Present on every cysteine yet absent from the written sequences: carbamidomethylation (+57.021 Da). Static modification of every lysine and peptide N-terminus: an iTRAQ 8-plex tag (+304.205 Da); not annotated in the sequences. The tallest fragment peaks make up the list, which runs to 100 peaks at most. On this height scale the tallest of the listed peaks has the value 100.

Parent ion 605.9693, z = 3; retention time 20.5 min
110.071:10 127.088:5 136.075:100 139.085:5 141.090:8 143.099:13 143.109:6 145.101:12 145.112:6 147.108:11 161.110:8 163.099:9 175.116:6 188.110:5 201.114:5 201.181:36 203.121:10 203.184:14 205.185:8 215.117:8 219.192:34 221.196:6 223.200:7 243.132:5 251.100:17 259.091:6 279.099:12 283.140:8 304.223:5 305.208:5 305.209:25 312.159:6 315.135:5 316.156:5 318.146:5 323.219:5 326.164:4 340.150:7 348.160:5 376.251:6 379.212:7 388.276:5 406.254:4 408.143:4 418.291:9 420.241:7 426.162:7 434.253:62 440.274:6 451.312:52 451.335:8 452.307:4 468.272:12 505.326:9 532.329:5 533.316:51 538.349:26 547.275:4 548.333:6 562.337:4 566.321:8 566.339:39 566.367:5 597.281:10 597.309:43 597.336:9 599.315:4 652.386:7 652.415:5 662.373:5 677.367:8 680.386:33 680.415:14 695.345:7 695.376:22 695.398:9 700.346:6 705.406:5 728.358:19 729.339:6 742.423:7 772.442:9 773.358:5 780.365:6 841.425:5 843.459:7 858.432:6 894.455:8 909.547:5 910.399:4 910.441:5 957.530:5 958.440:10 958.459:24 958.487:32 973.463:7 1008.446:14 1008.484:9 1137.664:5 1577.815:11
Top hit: EVFYDYEDK
How sure: 99%
Formula: C70[13C]14H122N16[15N]2O26 | Mass error: -18.0 ppm | Backbone bonds with an ion: 8 of 8 | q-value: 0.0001 | Measured neutral mass: 1814.886 Da | Order not fixed by the main ion series: none
Fragment assignments:
136.075  imm. Y
305.209  whole tag
406.254  a1
426.162  int. FYD
434.253  b1
451.312  y1
505.326  a2
533.316  b2
548.333  y2-H2O
566.339  y2
652.386  a3
662.373  b3-H2O
677.367  y3-H2O
680.386  b3
695.398  y3
841.425  y4-NH3
843.459  b4
858.432  y4
958.487  b5
973.463  y5

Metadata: Organism of origin: Arachis hypogaea. The sample: run type: fraction series; material: shell; extract: high-pH reversed-phase peptide fraction; itraq channels: mixed treatment conditions. Enzyme used for proteolysis: trypsin. MS used: TripleTOF 5600.